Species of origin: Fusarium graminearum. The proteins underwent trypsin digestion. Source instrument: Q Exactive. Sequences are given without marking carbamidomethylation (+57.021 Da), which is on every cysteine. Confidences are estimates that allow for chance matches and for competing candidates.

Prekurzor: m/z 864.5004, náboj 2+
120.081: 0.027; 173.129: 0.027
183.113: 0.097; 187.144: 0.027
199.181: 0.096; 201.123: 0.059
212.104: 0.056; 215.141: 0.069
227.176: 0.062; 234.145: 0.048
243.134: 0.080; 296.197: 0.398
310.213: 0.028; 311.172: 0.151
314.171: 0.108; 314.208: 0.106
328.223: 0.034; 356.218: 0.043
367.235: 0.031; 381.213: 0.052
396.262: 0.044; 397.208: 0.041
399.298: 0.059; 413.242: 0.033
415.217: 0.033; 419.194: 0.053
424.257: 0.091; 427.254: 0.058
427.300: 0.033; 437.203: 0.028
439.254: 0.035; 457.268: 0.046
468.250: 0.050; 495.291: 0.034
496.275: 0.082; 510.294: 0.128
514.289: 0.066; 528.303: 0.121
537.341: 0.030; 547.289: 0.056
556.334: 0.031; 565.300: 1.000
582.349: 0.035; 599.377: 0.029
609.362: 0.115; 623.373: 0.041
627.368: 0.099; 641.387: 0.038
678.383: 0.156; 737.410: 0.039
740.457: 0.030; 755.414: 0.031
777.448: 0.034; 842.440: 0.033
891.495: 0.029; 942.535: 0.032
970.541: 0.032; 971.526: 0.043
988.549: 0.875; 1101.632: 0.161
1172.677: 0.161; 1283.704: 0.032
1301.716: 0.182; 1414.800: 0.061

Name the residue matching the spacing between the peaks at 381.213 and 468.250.
The interval measures 87.037 and matches serine (S), residue mass 87.032.

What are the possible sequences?
VTLIEALPNVLPSFSK (99%)

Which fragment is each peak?
234.15 y2; 381.21 y3; 468.25 y4; 565.30 y5; 678.38 y6; 777.45 y7; 891.50 y8; 988.55 y9; 1101.63 y10; 1172.68 y11; 1301.72 y12; 1414.80 y13; 201.12 b2; 314.21 b3; 556.33 b5; 627.37 b6; 740.46 b7; 547.29 y5-H2O; 970.54 y9-H2O; 971.53 y9-NH3; 1283.70 y12-H2O; 183.11 b2-H2O; 296.20 b3-H2O; 609.36 b6-H2O; 173.13 a2; 599.38 a6; 187.14 int. TL-CO; 199.18 int. LI-CO; 212.10 int. PN; 215.14 int. TL; 227.18 int. LI; 243.13 int. IE; 310.21 int. VLP; 311.17 int. PNV; 314.17 int. IEA; 328.22 int. TLI; 356.22 int. LIE; 419.19 int. PSFS; 424.26 int. LPNV; 427.25 int. LIEA; 457.27 int. TLIE; 120.08 immonium F

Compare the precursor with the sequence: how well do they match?
Theoretical m/z 864.5007; mass error -0.4 ppm.

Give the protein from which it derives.
NADH:ubiquinone reductase (non-electrogenic) (FUG_LOCUS133109, A0A2H3GJY6, Gibberella zeae), residues 314 to 329.

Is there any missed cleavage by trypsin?
Missed cleavages: none.

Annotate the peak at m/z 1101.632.
For m/z 1101.632, the assignment is y10: the last 10 residues (LPNVLPSFSK), charge 1+.